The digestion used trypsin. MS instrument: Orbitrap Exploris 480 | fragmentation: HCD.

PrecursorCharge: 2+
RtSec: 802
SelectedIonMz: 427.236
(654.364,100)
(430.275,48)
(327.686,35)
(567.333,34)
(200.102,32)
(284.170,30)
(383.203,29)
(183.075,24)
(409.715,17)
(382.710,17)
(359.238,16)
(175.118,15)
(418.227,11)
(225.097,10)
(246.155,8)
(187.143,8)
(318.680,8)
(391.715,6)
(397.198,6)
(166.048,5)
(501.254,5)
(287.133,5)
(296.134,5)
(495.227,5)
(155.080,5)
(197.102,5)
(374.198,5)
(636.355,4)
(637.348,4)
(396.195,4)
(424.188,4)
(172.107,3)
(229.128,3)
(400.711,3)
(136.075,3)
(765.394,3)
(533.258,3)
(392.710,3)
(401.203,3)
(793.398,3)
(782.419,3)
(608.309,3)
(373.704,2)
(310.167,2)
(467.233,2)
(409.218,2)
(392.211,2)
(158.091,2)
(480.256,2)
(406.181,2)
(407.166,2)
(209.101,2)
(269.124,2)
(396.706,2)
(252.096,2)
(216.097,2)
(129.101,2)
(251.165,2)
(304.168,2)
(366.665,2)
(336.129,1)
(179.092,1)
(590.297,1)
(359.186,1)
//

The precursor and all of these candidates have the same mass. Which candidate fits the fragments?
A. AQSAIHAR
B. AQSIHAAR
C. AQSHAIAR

Answer: C

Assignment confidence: very strong
Assignments: 158.09 [y1-NH3], 172.11 [a2], 175.12 [y1], 183.08 [b2-NH3], 197.10 [internal SH-CO], 200.10 [b2], 209.10 [internal HA], 216.10 [internal QS], 225.10 [internal SH], 229.13 [y2-NH3], 246.16 [y2], 269.12 [b3-H2O], 284.17 [y5²⁺], 287.13 [b3], 296.13 [internal SHA], 318.68 [y6-H2O²⁺], 327.69 [y6²⁺], 359.24 [y3], 382.71 [y7-H2O²⁺], 383.20 [y7-NH3²⁺], 391.72 [y7²⁺], 396.20 [a4], 406.18 [b4-H2O], 407.17 [b4-NH3], 409.22 [internal SHAI], 418.23 [prec-H2O²⁺], 424.19 [b4], 430.28 [y4], 467.23 [a5], 495.23 [b5], 567.33 [y5], 590.30 [b6-H2O], 608.31 [b6], 636.36 [y6-H2O], 654.36 [y6], 765.39 [y7-NH3], 782.42 [y7]